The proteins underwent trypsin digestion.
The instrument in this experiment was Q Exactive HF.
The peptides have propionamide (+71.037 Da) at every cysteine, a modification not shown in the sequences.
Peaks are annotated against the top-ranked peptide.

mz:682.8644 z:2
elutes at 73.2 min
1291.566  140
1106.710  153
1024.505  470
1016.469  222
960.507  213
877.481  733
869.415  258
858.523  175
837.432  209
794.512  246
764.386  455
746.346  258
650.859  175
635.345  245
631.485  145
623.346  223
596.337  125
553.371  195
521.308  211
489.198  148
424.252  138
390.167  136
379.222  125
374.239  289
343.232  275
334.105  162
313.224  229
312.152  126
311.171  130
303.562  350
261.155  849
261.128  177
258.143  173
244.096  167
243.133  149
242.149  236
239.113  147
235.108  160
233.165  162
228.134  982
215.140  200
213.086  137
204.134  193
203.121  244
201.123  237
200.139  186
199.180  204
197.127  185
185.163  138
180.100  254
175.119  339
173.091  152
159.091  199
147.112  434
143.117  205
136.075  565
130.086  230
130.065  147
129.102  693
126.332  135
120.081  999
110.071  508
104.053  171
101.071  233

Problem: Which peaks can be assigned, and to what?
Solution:
  104.05 imm(M)
  120.08 imm(F)
  129.10 y1-H2O
  130.09 y1-NH3
  147.11 y1
  200.14 a3
  204.13 y2
  228.13 b3
  261.16 y3
  374.24 y4
  390.17 internal-M(ox)LE
  424.25 b5-CH4SO
  521.31 y5
  635.35 y6
  764.39 y7
  877.48 y8
  960.51 y9-CH4SO
  1024.51 y9

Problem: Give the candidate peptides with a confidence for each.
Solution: GGLLM(ox)LENFIGGK
ID confidence: 0.99
Alternatives: none
Probably co-isolated: GALESLAGLPLPVK (2+), giving b3 242.15, y3 343.23, y5 553.37, y8 794.51